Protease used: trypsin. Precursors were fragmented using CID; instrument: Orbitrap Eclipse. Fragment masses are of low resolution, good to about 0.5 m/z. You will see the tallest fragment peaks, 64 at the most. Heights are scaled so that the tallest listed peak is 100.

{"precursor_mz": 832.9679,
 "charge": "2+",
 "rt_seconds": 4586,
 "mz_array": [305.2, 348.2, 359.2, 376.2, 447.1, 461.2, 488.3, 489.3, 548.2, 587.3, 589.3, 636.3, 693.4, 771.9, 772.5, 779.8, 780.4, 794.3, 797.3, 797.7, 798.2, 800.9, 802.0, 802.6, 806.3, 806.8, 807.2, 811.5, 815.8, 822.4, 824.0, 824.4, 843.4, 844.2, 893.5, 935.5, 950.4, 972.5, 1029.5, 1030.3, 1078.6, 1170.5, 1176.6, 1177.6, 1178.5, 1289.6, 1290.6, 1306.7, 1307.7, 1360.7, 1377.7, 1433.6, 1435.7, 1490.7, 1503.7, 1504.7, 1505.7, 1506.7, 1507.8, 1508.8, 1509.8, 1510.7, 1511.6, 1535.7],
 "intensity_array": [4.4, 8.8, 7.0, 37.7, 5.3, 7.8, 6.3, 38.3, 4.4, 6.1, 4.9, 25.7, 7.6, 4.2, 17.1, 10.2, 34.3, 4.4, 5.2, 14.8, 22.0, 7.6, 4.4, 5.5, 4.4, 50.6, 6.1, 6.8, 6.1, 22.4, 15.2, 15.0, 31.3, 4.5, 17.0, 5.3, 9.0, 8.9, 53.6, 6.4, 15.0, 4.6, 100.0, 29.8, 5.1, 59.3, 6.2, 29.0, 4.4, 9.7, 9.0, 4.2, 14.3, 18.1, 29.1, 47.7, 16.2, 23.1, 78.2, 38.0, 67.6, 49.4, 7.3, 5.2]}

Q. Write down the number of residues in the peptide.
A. 13 residues in total.

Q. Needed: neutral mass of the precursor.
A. Multiplying (m/z − 1.00728) by 2 gives a neutral mass of 1663.921 Da.

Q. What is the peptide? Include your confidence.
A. [TMTpro]-AIFGEAGQVEALR
Estimated confidence: 0.99
Other possibilities: none found

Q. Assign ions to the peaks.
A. 348.2 (a1), 359.2 (y3), 376.2 (b1), 461.2 (a2), 488.3 (y4), 489.3 (b2), 587.3 (y5), 636.3 (b3), 693.4 (b4), 772.5 (y7), 794.3 (a5), 822.4 (b5), 824.0 (precursor-H2O 2+), 843.4 (y8), 844.2 (y8 isotope), 893.5 (b6), 950.4 (b7), 972.5 (y9), 1029.5 (y10), 1030.3 (y10 isotope), 1078.6 (b8), 1176.6 (y11), 1289.6 (y12), 1290.6 (y12 isotope), 1306.7 (b10), 1307.7 (b10 isotope), 1360.7 (b11-NH3), 1377.7 (b11), 1490.7 (b12)